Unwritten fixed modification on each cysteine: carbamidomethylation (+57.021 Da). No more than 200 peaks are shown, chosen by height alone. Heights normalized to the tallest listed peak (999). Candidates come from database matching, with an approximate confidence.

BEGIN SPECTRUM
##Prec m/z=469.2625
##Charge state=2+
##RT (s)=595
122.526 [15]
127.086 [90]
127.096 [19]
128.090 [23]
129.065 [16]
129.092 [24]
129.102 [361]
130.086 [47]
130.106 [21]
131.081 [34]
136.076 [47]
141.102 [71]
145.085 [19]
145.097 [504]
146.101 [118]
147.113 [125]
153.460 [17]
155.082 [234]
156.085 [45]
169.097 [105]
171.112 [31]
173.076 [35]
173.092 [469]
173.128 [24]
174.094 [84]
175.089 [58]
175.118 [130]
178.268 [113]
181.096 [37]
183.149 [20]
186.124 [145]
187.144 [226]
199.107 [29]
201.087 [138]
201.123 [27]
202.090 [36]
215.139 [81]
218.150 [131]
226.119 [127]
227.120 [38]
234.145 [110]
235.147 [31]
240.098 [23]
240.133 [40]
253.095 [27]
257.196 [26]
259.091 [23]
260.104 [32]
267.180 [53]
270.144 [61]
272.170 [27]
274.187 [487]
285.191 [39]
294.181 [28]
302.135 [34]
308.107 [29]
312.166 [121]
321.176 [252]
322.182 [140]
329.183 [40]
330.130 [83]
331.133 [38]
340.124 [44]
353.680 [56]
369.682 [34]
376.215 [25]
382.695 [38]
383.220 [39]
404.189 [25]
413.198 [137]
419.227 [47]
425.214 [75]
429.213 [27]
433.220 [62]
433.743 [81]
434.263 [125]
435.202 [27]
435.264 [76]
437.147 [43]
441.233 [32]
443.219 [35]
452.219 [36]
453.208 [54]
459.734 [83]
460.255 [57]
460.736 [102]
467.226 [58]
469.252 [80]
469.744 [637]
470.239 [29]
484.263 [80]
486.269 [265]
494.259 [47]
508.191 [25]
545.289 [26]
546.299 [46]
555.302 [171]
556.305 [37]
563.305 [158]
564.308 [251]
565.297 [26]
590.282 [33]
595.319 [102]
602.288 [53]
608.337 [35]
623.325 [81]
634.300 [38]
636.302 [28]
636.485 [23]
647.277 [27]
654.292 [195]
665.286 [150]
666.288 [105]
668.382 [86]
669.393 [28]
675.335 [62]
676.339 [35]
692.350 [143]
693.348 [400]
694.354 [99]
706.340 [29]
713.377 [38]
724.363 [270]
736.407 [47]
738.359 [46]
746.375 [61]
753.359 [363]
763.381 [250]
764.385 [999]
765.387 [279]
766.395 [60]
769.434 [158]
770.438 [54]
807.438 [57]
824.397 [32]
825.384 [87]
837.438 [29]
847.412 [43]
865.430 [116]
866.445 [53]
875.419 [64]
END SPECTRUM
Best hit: APTLATAHR
Conf.: 90%
Modifications: none
Elemental formula: C40H68N14O12
Calculated monoisotopic mass: 936.5141 Da
Cleavages seen: 7 of 8
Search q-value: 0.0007
Protein: Large neutral amino acids transporter small subunit 4 (Slc43a2, Q8CGA3)
Order taken from the database: A7-H8
Peak annotations: a(2)+ at 141.102; b(2)+ at 169.097; y(1)+ at 175.118; b(3)+ at 270.144; y(7)-H2O++ at 376.215; y(3)+ at 383.220; y(8)++ at 433.743; p-H2O++ at 460.255; y(4)+ at 484.263; y(5)+ at 555.302; y(5)+ 13C at 556.305; b(7)-H2O+ at 608.337; y(6)+ at 668.382; y(7)+ at 769.434; y(7)+ 13C at 770.438
Another precursor seems to contribute: ATAEEISSK, 2+, precursor 468.24. Ions: y(1)+ at 147.113; b(2)+ at 173.092; y(2)+ at 234.145; y(3)+ at 321.176; y(4)+ at 434.263; y(5)+ at 563.305; y(6)+ at 692.350; y(7)+ at 763.381

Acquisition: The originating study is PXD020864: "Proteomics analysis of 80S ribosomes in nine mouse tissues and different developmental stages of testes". Organism: Mus musculus. 80S monosomes isolated; proteins extracted in urea buffer, trypsin digested, desalted on tC18 Sep-Pak; nanoLC (Easy-nLC 1200, PepMap C18 trap and 25 cm analytical column) coupled to Orbitrap Fusion Lumos. Recorded for this sample: material: kidney; time: adult; extract: 80S ribosome (monosome) proteins. The proteins had been digested by trypsin. The instrument was Orbitrap Fusion Lumos, and the fragmentation method was HCD.